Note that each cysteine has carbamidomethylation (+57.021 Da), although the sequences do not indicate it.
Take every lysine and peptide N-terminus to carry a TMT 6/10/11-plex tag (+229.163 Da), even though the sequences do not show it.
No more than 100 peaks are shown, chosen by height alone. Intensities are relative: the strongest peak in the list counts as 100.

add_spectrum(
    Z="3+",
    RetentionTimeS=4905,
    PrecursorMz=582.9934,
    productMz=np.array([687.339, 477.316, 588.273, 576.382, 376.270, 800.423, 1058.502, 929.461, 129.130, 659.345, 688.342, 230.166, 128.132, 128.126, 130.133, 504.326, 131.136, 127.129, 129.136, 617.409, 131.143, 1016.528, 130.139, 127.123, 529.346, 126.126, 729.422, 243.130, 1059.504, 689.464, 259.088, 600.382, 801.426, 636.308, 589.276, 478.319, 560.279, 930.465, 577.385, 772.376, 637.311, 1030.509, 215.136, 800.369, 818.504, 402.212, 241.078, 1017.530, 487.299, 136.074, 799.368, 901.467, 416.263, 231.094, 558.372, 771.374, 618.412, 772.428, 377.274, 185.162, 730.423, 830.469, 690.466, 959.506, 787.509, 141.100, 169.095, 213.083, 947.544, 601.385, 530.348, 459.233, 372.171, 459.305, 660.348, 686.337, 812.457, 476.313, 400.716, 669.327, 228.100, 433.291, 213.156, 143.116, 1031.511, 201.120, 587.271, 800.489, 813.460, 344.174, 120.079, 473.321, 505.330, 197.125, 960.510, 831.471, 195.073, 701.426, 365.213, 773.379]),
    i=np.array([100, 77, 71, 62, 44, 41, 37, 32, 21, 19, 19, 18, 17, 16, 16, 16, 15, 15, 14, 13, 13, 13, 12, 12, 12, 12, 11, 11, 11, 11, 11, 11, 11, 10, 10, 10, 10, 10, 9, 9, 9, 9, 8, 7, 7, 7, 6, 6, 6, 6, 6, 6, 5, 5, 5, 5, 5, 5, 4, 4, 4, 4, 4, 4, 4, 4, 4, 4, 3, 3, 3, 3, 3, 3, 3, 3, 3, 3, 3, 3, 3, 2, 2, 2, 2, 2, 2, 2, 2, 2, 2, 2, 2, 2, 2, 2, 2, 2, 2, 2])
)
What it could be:
1) GDGEVLEEIVTK | 0.99
Bond coverage: 10 of 11
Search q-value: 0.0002
Protein: ADP-ribosylation factor-like protein 6-interacting protein 4 (Arl6ip4, Q9JM93)
Position in protein: 192-203
Protein's organism: Mus musculus
Order taken from the database: G1-D2
Marked peaks: 126.13: reporter; 127.12: reporter; 127.13: reporter; 128.13: reporter; 128.13: reporter; 129.13: reporter; 129.14: reporter; 130.13: reporter; 130.14: reporter; 131.14: reporter; 131.14: reporter; 185.16: internal VL-CO; 201.12: internal VT; 213.16: internal VL; 215.14: internal LE-CO; 230.17: whole tag; 231.09: internal EE-CO; 241.08: internal EE-H2O; 243.13: internal LE; 259.09: internal EE; 372.17: internal LEE; 376.27: y1; 377.27: y1 isotope; 402.21: b2; 459.23: b3; 459.31: y2-H2O; 477.32: y2; 478.32: y2 isotope; 558.37: y3-H2O; 560.28: a4; 576.38: y3; 577.39: y3 isotope; 588.27: b4; 589.28: b4 isotope; 659.35: a5; 660.35: a5 isotope; 669.33: b5-H2O; 687.34: b5; 688.34: b5 isotope; 689.46: y4; 690.47: y4 isotope; 772.43: a6; 800.42: b6; 800.49: y5-H2O; 801.43: b6 isotope; 818.50: y5; 901.47: a7; 929.46: b7; 930.47: b7 isotope; 947.54: y6; 1030.51: a8; 1031.51: a8 isotope; 1058.50: b8; 1059.50: b8 isotope

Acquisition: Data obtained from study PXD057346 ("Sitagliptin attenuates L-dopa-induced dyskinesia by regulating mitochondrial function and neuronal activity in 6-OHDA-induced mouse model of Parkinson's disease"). Derived from Mus musculus. Digestion protease: trypsin. Tandem mass spectra were obtained on Orbitrap Exploris 240 by means of HCD fragmentation.